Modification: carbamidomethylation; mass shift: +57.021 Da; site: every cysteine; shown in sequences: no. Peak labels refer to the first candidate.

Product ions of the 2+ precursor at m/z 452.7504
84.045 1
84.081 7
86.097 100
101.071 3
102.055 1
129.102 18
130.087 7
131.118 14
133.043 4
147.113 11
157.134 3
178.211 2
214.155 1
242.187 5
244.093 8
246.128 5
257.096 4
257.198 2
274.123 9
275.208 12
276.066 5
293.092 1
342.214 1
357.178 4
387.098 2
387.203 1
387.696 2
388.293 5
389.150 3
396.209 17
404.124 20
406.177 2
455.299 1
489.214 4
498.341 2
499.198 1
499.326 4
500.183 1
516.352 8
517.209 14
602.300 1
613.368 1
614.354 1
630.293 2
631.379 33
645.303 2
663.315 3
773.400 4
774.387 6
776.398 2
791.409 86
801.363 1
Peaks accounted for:
m/z 84.045: imm(Q-NH3)
m/z 84.081: imm(K-NH3)
m/z 86.097: imm(L/I)
m/z 101.071: imm(Q)
m/z 129.102: y1-H2O
m/z 130.087: y1-NH3
m/z 133.043: imm(C(cam))
m/z 147.113: y1
m/z 242.187: internal LK
m/z 244.093: internal DQ
m/z 246.128: a2
m/z 257.198: y2-H2O
m/z 274.123: b2
m/z 275.208: y2
m/z 276.066: internal CD
m/z 357.178: internal DQL
m/z 387.203: y6-H2O(2+)
m/z 387.696: y6-NH3(2+)
m/z 388.293: y3
m/z 389.150: b3
m/z 396.209: y6(2+)
m/z 404.124: internal CDQ
m/z 489.214: a4
m/z 498.341: y4-H2O
m/z 499.198: b4-H2O
m/z 499.326: y4-NH3
m/z 500.183: b4-NH3
m/z 516.352: y4
m/z 517.209: b4
m/z 602.300: a5
m/z 613.368: y5-H2O
m/z 614.354: y5-NH3
m/z 630.293: b5
m/z 631.379: y5
m/z 773.400: y6-H2O
m/z 774.387: y6-NH3
m/z 791.409: y6
Best hit: ICDQLKK
Posterior probability: 99%
Elemental formula: C38H69N11O12S
Monoisotopic mass: 903.4848 Da
Precursor error: +1.6 ppm
Intensity explained: 91%
Cleavages seen: 6 of 6
Precursor neutral mass: 903.486 Da

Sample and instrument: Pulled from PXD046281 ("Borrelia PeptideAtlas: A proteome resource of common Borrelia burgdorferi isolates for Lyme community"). In terms of species, the sample is from Borreliella burgdorferi. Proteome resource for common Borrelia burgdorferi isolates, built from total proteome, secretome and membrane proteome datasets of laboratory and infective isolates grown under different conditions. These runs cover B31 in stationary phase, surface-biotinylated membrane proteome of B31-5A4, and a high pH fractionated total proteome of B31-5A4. Conditions of this sample: run type: fraction series; strain: B31-5A4; extract: total proteome, high pH reversed-phase fractionation; fraction: fraction 11.